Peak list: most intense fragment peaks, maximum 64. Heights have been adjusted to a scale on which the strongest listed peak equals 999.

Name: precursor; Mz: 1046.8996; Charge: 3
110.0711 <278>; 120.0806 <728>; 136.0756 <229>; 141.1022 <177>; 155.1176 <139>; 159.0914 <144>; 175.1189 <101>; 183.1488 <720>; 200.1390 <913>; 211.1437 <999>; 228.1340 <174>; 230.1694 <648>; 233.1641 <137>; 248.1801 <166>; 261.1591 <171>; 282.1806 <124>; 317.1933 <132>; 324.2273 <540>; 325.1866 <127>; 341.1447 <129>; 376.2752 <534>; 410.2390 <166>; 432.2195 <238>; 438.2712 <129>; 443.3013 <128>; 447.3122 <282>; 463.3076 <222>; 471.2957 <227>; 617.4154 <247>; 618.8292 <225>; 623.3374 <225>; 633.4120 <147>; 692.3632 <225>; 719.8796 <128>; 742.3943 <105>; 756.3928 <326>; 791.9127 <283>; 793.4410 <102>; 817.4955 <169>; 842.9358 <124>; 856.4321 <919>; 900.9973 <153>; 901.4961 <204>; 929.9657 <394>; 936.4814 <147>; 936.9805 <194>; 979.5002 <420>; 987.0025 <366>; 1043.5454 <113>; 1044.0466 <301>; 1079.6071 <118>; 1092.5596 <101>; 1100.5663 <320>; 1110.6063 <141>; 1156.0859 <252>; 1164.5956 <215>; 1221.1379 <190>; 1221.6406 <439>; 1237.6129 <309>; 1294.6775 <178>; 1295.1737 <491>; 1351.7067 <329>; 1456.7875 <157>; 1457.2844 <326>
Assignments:
- Imm-F, 120.0806
- Imm-Y, 136.0756
- a2, 200.1390
- b2, 228.1340
- whole tag, 230.1694
- int. IPL, 324.2273
- b3, 325.1866
- y1, 376.2752
- b4, 438.2712
- y2, 447.3122
- int. PLLF, 471.2957
- y4, 617.4154
- y6, 817.4955
- y15++, 936.4814
- y15++ isotope, 936.9805
- y16++, 987.0025
- y17++, 1043.5454
- y18++, 1100.5663
- y19-NH3++, 1156.0859
- y19++, 1164.5956
- y20++, 1221.1379
- y20++ isotope, 1221.6406
- y21++, 1294.6775
- y21++ isotope, 1295.1737
Candidates, best first:
  NIPLLFLQNITGFMVGRDYEAEGIAK[TMT6plex] | 99%
Modifications: a TMT 6/10/11-plex tag on K26
Chemical formula: C141[13C]4H229N34[15N]O40S
Calculated monoisotopic mass: 3137.6786 Da
Error: -0.5 ppm
Explained intensity: 44%
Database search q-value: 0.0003
Taxon: Mus musculus
Residues the ladder does not order: N1-I2, G12-E20, A21-E22, G23-I24

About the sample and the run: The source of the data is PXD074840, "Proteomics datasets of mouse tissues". Taxonomy: Mus musculus. The peptides result from digestion with trypsin. Measured on Orbitrap Exploris 240 (HCD).